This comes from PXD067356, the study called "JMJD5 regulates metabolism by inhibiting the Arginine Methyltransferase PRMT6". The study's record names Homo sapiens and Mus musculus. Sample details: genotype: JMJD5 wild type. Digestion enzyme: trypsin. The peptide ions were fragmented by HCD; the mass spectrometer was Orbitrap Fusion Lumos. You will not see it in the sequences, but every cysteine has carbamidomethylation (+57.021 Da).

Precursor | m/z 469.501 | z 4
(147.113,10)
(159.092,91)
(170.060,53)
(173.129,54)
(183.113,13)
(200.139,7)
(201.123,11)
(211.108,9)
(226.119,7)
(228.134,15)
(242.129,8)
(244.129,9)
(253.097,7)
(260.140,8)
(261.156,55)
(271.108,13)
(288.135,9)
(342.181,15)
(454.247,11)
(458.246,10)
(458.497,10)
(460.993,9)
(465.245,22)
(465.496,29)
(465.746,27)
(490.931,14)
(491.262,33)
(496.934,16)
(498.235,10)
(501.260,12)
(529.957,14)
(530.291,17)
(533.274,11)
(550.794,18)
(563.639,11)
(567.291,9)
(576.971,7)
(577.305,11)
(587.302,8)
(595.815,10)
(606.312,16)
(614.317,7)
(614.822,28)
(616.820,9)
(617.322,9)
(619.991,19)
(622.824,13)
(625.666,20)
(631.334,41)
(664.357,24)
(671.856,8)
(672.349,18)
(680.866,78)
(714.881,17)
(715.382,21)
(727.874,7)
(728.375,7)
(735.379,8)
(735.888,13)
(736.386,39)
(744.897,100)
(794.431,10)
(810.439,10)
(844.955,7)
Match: WTVQVASSQRRVTDNK 99%
Elemental formula: C79H131N27O26
Monoisotopic mass: 1873.9759 Da
Intensity explained: 64%
Bonds covered: 8 of 15
Peaks accounted for: y1 147.113 | y2 261.156 | y10^2 595.815 | y11^2 631.334 | y12^2 680.866 | y12^3 454.247 | y13^2 744.897 | y13^3 496.934 | y14^2 794.431 | y14^3 529.957 | y15^2 844.955 | y15^3 563.639 | b2 288.135 | y2-17 244.129 | y10-17^2 587.302 | y11-17^2 622.824 | y12-17^2 672.349 | y13-18^2 735.888 | y13-17^2 736.386 | b4-17 498.235 | a2 260.140 | precursor-17^4 465.245 | precursor^3 625.666 | TV-28 internal 173.129 | TV-18 internal 183.113 | VQ-28 internal 200.139 | TV internal 201.123 | VQ internal 228.134 | Imm-W 159.092 | precursor-17^4 iso1 465.496 | precursor-17^4 iso2 465.746 | y14^3 iso1 530.291